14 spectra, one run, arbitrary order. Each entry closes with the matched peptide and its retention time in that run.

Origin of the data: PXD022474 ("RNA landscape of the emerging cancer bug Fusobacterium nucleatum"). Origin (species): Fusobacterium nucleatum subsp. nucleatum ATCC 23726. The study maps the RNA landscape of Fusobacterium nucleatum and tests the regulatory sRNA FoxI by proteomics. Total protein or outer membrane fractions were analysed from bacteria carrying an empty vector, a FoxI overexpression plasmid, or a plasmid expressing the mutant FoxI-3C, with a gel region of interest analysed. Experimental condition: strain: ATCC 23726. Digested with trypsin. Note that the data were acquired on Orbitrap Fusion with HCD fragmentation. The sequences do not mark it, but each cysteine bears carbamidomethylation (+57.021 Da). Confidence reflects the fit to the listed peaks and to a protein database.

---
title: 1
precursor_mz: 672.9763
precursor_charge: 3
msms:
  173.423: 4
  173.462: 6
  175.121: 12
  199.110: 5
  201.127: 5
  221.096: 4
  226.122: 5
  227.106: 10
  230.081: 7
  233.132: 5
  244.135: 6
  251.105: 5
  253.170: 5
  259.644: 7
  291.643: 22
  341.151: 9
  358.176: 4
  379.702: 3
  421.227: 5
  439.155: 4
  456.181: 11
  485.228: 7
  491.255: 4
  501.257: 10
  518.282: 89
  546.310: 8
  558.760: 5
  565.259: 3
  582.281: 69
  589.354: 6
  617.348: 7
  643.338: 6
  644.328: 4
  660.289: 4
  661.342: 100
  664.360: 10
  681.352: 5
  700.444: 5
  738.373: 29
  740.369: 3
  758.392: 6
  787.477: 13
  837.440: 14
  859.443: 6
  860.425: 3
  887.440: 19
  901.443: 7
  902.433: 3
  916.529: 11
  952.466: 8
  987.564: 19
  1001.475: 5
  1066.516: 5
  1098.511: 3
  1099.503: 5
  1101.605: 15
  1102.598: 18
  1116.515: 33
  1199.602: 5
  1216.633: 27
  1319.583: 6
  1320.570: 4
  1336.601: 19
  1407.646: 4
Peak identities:
y1 +R	175.121
y3 +YM(ox)	485.228
y4 +P	582.281
y4(2+)	291.643
y5 +V	681.352
y6 +G	738.373
y7 +Y	901.443
b4	546.310
b5 +D	661.342
b6 +P	758.392
b6(2+)	379.702
b7 +E	887.440
b8 +N	1001.475
b9 +D	1116.515
b9(2+)	558.760
b11 +YG	1336.601
y3-CH4SO	421.227
y4-CH4SO	518.282
y4-NH3	565.259
y4-CH4SO(2+)	259.644
y5-CH4SO	617.348
y7-CH4SO	837.440
y8-CH4SO	952.466
y9-CH4SO	1066.516
y12-CH4SO	1407.646
b2-NH3	253.170
b5-H2O	643.338
b9-H2O	1098.511
b11-NH3	1319.583
b11-NH3(2+)	660.289
a7	859.443
int. PE-CO	199.110
int. YG	221.096
int. PE	227.106
int. ND	230.081
int. PEN	341.151
int. DPEN	456.181
Match: LREFDPENDYGVPYM(ox)R
Estimated probability: 99%
Recorded at 26.6 min

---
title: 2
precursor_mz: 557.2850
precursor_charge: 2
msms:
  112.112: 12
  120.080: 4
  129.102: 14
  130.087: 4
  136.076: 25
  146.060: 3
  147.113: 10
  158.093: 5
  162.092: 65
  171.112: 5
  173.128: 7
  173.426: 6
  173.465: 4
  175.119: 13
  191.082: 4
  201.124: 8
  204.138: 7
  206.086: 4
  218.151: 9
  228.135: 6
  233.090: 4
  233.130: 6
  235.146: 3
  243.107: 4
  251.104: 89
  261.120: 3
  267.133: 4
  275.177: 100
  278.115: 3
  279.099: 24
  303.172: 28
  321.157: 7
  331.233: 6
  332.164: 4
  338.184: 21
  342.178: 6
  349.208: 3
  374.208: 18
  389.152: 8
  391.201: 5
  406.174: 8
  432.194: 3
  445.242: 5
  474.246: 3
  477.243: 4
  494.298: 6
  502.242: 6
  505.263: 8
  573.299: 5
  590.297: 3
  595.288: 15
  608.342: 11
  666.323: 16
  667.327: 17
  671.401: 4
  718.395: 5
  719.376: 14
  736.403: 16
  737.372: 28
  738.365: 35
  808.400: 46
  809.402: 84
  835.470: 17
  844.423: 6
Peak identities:
y1 +K	147.113
y2 +A	218.151
y3 +L	331.233
y4 +Y	494.298
y5 +N	608.342
y6 +Q	736.403
y7 +V	835.470
b2 +DY	279.099
y1-H2O	129.102
y1-NH3	130.087
y2-NH3	201.124
y6-NH3	719.376
a2	251.104
int. VQN	342.178
int. YVQ	391.201
int. QNY	406.174
immonium Y	136.076
Match: DYVQNYLAK
Estimated probability: 99%
Recorded at 26.7 min

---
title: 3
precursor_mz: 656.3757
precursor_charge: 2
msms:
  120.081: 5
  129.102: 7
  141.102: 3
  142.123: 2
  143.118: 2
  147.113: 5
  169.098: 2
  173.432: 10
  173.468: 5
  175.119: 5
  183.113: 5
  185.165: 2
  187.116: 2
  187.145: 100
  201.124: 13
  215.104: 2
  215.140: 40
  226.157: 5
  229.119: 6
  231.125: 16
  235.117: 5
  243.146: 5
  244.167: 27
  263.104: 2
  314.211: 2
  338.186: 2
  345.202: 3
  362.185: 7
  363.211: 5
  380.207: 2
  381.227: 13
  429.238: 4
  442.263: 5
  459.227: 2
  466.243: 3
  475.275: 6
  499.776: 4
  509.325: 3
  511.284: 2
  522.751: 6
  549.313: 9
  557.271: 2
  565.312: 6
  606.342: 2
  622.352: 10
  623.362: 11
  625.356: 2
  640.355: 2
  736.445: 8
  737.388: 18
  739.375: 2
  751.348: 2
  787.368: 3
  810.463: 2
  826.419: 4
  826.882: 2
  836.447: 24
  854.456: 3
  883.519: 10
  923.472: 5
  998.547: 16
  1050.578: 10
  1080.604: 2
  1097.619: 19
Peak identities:
y1 +K	147.113
y2 +P	244.167
y3 +H	381.227
y4 +K	509.325
y5 +N	623.362
y6 +L	736.445
y7 +F	883.519
y7(2+)	442.263
y8 +D	998.547
y8(2+)	499.776
y9 +V	1097.619
y9(2+)	549.313
b2 +TI	215.140
b3 +V	314.211
b4 +D	429.238
y1-H2O	129.102
y2-H2O	226.157
y5-NH3	606.342
y9-NH3	1080.604
b9-H2O	1050.578
a2	187.145
int. VD	215.104
int. NK	243.146
int. DF	263.104
int. NKH	380.207
immonium F	120.081
Match: TIVDFLNKHPK
Estimated probability: 99%
Recorded at 26.3 min

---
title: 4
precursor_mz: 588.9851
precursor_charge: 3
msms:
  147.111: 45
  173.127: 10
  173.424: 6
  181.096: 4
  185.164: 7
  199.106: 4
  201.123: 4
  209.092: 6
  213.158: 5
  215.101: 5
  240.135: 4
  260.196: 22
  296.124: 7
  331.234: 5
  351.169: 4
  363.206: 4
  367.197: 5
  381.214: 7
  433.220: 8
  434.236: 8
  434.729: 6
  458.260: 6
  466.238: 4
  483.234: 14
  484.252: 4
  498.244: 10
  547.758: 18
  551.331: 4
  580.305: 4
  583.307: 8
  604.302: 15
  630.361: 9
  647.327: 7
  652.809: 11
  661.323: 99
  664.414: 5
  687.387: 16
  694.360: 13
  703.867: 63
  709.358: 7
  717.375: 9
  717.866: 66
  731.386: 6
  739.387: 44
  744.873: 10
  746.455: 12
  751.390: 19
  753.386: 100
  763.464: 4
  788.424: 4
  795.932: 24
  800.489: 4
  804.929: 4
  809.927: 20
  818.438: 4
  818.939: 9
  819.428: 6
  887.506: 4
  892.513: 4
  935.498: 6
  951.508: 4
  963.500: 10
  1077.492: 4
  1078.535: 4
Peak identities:
y1 +K	147.111
y2 +L	260.196
y3 +A	331.234
y7	800.489
y8(2+) +D	458.260
y12(2+)	731.386
y13(2+) +F	804.929
b3 +RFE	433.220
b7(2+)	483.234
b8(2+) +E	547.758
b9(2+) +L	604.302
b10(2+) +N	661.323
b11(2+) +L	717.866
b12(2+) +A	753.386
b13(2+) +L	809.927
y13-H2O(2+)	795.932
b8-NH3	1077.492
b10-NH3(2+)	652.809
b11-NH3(2+)	709.358
b12-NH3(2+)	744.873
parent-NH3(3+)	583.307
Match: RFEFNRDELNLALK
Estimated probability: 99%
Recorded at 28.7 min

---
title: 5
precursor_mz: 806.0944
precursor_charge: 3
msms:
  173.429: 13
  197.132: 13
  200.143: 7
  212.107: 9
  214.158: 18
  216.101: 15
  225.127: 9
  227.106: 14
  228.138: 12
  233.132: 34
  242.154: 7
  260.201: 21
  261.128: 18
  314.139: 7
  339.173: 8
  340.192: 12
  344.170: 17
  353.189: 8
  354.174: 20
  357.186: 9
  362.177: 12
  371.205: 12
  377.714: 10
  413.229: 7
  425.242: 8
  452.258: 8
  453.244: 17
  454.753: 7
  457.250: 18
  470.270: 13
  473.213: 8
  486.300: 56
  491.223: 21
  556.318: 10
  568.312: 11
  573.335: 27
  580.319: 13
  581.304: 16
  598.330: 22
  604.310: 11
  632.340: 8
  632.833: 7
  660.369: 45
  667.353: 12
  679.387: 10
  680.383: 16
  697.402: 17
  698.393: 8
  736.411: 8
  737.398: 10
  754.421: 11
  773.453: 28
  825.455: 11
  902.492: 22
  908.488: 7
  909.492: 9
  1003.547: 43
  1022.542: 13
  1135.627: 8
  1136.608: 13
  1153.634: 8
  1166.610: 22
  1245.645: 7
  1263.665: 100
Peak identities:
y2 +IK	260.201
y4 +PE	486.300
y5 +S	573.335
y6 +S	660.369
y7 +I	773.453
y8 +E	902.492
y9 +T	1003.547
y10 +Y	1166.610
y11 +P	1263.665
y11(2+)	632.340
b2 +QI	242.154
b4 +EV	470.270
b5 +Q	598.330
b6 +V	697.402
b7 +G	754.421
b8 +A	825.455
b11 +TNL	1153.634
y11-H2O	1245.645
b2-NH3	225.127
b3-H2O	353.189
b3-NH3	354.174
b4-H2O	452.258
b4-NH3	453.244
b5-H2O	580.319
b5-NH3	581.304
b6-H2O	679.387
b7-H2O	736.411
b7-NH3	737.398
b9-H2O	908.488
b9-NH3	909.492
b10-H2O	1022.542
b11-H2O	1135.627
b11-NH3	1136.608
a2	214.158
int. VQ-CO	200.143
int. TN	216.101
int. PE	227.106
int. VQ	228.138
int. PY-CO	233.132
int. PY	261.128
int. SPE	314.139
int. EVQ-H2O	339.173
int. PEI	340.192
int. EVQ	357.186
int. PYT	362.177
int. PYTE	491.223
int. PYTEI	604.310
Match: QIEVQVGATNLPYTEISSPEIK
Estimated probability: 99%
Recorded at 31.7 min

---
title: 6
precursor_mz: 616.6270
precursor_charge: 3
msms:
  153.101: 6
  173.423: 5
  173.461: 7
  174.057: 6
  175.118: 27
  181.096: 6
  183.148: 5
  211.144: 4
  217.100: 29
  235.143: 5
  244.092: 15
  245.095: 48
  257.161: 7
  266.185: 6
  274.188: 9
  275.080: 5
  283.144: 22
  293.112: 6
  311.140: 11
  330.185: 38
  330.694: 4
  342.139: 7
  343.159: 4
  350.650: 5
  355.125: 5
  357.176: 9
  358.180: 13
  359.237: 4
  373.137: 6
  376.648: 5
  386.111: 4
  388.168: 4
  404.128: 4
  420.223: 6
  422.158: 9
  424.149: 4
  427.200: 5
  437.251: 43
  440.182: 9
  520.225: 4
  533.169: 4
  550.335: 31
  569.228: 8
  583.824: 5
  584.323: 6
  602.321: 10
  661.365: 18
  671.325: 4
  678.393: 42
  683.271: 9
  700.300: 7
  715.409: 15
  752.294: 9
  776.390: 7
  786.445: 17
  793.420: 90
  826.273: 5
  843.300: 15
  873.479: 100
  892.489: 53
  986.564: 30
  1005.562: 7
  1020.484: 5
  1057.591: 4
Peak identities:
y1 +R	175.118
y2 +V	274.188
y3 +Y	437.251
y4 +I	550.335
y5 +Q	678.393
y6 +D	793.420
y7 +V	892.489
b2 +FY	311.140
b3 +E	440.182
b4 +E	569.228
b5 +N	683.271
b6 +C	843.300
y2-NH3	257.161
y3-NH3	420.223
y5-NH3	661.365
y6-NH3	776.390
b6-NH3	826.273
a2	283.144
int. EN	244.092
int. NC	275.080
int. YE	293.112
int. VDQ	343.159
int. EEN-H2O	355.125
int. DQI	357.176
int. EEN	373.137
int. NCL	388.168
int. YEE	422.158
int. EENC	533.169
Match: FYEENCLVDQIYVR
Estimated probability: 99%
Recorded at 31.8 min

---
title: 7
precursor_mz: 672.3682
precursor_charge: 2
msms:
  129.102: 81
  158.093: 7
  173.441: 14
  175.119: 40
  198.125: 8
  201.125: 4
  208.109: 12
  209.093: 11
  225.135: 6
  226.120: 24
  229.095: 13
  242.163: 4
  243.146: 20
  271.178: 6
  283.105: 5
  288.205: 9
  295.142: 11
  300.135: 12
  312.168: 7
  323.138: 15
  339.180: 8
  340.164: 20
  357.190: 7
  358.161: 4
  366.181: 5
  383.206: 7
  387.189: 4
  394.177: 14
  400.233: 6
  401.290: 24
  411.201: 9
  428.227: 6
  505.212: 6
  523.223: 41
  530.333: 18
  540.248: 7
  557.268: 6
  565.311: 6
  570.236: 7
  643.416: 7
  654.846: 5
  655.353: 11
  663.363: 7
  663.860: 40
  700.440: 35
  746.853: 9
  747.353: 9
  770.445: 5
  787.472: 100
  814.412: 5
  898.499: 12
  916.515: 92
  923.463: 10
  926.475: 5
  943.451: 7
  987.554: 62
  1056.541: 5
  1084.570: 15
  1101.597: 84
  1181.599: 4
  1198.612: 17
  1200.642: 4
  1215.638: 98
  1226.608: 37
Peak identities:
y1 +R	175.119
y2 +L	288.205
y3 +L	401.290
y4 +E	530.333
y5 +I	643.416
y6 +G	700.440
y7 +S	787.472
y8 +E	916.515
y9 +A	987.554
y10 +N	1101.597
y11 +N	1215.638
b2 +KN	243.146
b3 +N	357.190
b4 +A	428.227
b5 +E	557.268
b8 +SGI	814.412
b9 +E	943.451
b10 +L	1056.541
y1-NH3	158.093
y2-NH3	271.178
y7-NH3	770.445
y8-H2O	898.499
y10-NH3	1084.570
y11-NH3	1198.612
b2-H2O	225.135
b2-NH3	226.120
b3-H2O	339.180
b3-NH3	340.164
b4-NH3	411.201
b5-NH3	540.248
a4	400.233
parent-H2O(2+)	663.363
parent-NH3(2+)	663.860
int. NN	229.095
int. NNA	300.135
int. ESGI	387.189
Match: KNNAESGIELLR
Estimated probability: 99%
Recorded at 25.3 min

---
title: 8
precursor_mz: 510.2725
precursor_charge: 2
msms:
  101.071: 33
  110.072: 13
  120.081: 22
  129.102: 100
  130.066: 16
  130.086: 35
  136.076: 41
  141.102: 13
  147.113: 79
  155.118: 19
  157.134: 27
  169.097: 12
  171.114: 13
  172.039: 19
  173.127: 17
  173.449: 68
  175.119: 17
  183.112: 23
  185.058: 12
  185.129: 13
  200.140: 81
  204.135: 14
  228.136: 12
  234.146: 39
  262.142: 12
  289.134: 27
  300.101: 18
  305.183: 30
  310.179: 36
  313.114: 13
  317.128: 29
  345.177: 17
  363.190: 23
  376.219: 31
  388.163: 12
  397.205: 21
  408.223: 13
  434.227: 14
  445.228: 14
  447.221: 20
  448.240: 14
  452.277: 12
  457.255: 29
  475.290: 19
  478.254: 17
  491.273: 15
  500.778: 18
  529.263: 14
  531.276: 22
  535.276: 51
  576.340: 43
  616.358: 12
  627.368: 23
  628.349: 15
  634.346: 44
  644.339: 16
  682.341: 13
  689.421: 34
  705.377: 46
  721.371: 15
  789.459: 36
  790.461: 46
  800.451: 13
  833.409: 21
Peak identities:
y1 +K	147.113
y2 +G	204.135
y3 +T	305.183
y4 +A	376.219
y5 +V	475.290
y6 +T	576.340
y7 +L	689.421
y1-H2O	129.102
y1-NH3	130.086
y8-NH3	800.451
b2-H2O	185.058
b3-H2O	313.114
immonium Q	101.071
Match: DSQLTVATGK
Estimated probability: 99%
Recorded at 21.1 min

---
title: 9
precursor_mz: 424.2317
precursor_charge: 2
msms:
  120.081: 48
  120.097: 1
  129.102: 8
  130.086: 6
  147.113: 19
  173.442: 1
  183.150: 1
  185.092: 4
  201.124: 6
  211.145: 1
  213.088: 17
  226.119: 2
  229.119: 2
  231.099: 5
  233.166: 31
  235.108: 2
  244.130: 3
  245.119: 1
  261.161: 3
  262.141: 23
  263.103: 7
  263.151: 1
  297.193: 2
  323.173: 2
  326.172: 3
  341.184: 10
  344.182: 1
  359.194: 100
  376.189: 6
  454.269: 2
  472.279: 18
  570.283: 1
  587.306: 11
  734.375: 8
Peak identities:
y1 +K	147.113
y2 +D	262.141
y3 +P	359.194
y4 +L	472.279
y5 +D	587.306
y6 +F	734.375
b2 +LF	261.161
b3 +D	376.189
y1-H2O	129.102
y1-NH3	130.086
y2-H2O	244.130
y3-H2O	341.184
y4-H2O	454.269
y5-NH3	570.283
a2	233.166
int. LP-CO	183.150
int. PD-CO	185.092
int. DL-CO	201.124
int. LP	211.145
int. PD	213.088
int. DL	229.119
int. FD-CO	235.108
int. FD	263.103
int. DLP	326.172
immonium F	120.081
Match: LFDLPDK
Estimated probability: 99%
Recorded at 29.4 min

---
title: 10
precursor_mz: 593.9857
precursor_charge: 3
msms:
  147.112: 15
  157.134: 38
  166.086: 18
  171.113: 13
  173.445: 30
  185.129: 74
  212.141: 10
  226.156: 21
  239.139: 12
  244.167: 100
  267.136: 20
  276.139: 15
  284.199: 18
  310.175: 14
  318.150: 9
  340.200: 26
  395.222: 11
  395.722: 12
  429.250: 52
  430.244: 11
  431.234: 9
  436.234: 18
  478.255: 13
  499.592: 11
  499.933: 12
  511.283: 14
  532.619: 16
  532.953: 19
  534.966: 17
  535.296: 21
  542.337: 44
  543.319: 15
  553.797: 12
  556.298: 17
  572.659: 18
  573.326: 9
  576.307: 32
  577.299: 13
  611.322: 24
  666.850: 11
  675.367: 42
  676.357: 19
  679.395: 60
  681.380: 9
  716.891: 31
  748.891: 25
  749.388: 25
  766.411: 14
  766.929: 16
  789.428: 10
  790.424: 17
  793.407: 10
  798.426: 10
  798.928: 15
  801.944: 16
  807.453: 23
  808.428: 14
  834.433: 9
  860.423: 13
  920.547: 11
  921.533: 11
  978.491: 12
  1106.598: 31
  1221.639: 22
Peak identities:
y1 +K	147.112
y2 +P	244.167
y4 +GQ	429.250
y5 +L	542.337
y6 +H	679.395
y6(2+)	340.200
y7 +Q	807.453
y8 +I	920.547
y10 +GE	1106.598
y10(2+)	553.797
y11 +D	1221.639
y11(2+)	611.322
y12(2+) +K	675.367
y13(2+) +M(ox)	748.891
y13(3+)	499.592
y14(2+) +V	798.426
y14(3+)	532.619
y15(3+) +A	556.298
b2 +IA	185.129
b3 +V	284.199
b4 +M(ox)	431.234
b8	860.423
b12(2+)	676.357
y2-H2O	226.156
y7-NH3	790.424
y7-NH3(2+)	395.722
y12-NH3(2+)	666.850
y14-H2O(2+)	789.428
b9-H2O(2+)	478.255
b15-H2O(2+)	808.428
a2	157.134
parent-CH4SO(3+)	572.659
int. AV	171.113
int. M(ox)K	276.139
int. AVM(ox)	318.150
int. QHLG	436.234
y14(3+)+i	532.953
y13(2+)+i	749.388
y14(2+)+i	798.928
Match: IAVM(ox)KDGEIQHLGQPK
Estimated probability: 99%
Recorded at 20.9 min

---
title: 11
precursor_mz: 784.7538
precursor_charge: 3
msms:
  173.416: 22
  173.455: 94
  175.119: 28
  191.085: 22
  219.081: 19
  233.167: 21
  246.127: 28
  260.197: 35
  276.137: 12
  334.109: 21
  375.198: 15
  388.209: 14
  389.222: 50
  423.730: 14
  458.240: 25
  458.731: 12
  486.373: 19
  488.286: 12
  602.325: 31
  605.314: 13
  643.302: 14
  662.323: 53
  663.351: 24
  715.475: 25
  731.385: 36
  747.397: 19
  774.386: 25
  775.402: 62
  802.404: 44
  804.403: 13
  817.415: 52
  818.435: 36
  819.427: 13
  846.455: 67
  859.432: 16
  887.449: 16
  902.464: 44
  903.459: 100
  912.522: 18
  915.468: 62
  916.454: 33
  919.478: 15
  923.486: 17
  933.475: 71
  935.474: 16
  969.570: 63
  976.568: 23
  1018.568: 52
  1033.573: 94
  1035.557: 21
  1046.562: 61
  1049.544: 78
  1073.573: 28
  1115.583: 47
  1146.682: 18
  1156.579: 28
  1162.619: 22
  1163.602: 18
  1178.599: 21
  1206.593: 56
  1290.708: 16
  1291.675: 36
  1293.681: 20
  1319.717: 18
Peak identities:
y2 +LK	260.197
y4 +LI	486.373
y7 +GTA	715.475
y10 +GGM(ox)	976.568
y11 +G	1033.573
b5	605.314
b6 +G	662.323
b7 +L	775.402
b7(2+)	388.209
b8 +A	846.455
b8(2+)	423.730
b9 +S	933.475
b10 +L	1046.562
b11 +C	1206.593
y11-CH4SO	969.570
b9-H2O	915.468
b9-NH3	916.454
b9-H2O(2+)	458.240
b9-NH3(2+)	458.731
a10	1018.568
a11	1178.599
Match: RGVEYGLASLCIGGGM(ox)GTALILK
Estimated probability: 99%
Recorded at 32.9 min

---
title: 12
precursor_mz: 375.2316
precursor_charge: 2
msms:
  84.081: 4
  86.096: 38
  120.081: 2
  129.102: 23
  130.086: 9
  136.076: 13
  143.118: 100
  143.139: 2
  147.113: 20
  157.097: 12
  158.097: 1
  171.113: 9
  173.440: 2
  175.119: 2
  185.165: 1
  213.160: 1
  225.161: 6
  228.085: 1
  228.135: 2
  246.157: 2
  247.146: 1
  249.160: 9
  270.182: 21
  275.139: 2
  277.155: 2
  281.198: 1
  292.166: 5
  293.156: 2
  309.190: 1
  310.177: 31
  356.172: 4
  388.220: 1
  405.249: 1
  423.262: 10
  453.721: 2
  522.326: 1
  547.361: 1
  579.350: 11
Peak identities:
y1 +K	147.113
y2 +Y	310.177
y3 +L	423.262
y4 +V	522.326
y5 +G	579.350
b2 +GI	171.113
b3 +G	228.135
y1-H2O	129.102
y1-NH3	130.086
y2-H2O	292.166
y3-H2O	405.249
b4-H2O	309.190
a2	143.118
int. GV	157.097
int. VL-CO	185.165
int. VL	213.160
int. LY-CO	249.160
int. IGV	270.182
int. LY	277.155
immonium K-NH3	84.081
immonium L/I	86.096
immonium Y	136.076
Match: GIGVLYK
Estimated probability: 98%
Recorded at 25.9 min

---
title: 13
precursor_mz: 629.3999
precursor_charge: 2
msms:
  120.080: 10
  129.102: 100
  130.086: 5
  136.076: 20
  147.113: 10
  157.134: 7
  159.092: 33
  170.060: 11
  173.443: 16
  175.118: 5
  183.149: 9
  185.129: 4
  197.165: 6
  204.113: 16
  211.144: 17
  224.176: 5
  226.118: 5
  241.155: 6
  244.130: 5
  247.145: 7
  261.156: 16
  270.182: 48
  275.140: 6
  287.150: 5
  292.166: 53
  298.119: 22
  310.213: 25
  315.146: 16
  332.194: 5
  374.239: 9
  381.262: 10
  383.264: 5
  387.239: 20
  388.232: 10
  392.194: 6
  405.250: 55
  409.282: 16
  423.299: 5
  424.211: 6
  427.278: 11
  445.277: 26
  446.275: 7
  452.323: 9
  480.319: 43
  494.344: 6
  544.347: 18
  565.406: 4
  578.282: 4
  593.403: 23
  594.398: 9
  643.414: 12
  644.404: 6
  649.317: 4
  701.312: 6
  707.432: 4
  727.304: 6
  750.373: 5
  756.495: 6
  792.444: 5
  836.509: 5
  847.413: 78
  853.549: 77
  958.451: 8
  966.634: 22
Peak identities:
y1 +K	147.113
y2 +N	261.156
y3 +I	374.239
y4 +A	445.277
y5 +V	544.347
y6 +V	643.414
y7 +L	756.495
y8 +P	853.549
y8(2+)	427.278
y9 +L	966.634
b2 +YK	292.166
b3 +L	405.250
y1-H2O	129.102
y1-NH3	130.086
y2-NH3	244.130
b2-NH3	275.140
b3-H2O	387.239
int. VVA	270.182
int. PLV	310.213
int. LVVA	383.264
int. PLVV	409.282
int. LPLV	423.299
int. KLPL	452.323
int. PLVVA	480.319
int. PLVVAI	593.403
immonium Y	136.076
Match: YKLPLVVAINK
Estimated probability: 99%
Recorded at 29.7 min

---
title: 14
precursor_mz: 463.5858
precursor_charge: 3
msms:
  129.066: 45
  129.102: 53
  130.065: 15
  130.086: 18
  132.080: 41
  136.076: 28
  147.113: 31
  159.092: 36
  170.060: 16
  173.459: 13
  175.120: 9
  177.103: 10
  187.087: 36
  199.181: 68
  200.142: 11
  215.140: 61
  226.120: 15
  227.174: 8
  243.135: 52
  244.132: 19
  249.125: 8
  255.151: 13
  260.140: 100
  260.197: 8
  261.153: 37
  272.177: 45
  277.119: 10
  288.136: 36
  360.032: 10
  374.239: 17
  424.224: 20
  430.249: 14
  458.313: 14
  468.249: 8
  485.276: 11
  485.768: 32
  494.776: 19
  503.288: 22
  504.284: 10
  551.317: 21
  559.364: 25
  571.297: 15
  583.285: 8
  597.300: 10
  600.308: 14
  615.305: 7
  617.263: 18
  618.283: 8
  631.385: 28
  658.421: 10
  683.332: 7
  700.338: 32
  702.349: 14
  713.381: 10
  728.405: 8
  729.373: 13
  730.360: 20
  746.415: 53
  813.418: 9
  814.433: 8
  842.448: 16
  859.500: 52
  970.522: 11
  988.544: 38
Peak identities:
y1 +K	147.113
y2 +L	260.197
y3 +N	374.239
y4 +E	503.288
y5 +K	631.385
y6 +D	746.415
y7 +I	859.500
y7(2+)	430.249
y8 +E	988.544
y8(2+)	494.776
y9(2+) +I	551.317
b2 +TW	288.136
y1-H2O	129.102
y1-NH3	130.086
y4-H2O	485.276
y6-H2O	728.405
y6-NH3	729.373
y8-H2O	970.522
y8-H2O(2+)	485.768
a2	260.140
int. IE-CO	215.140
int. IE	243.135
int. DK	244.132
immonium W	159.092
Match: TWIEIDKENLK
Estimated probability: 99%
Recorded at 27.0 min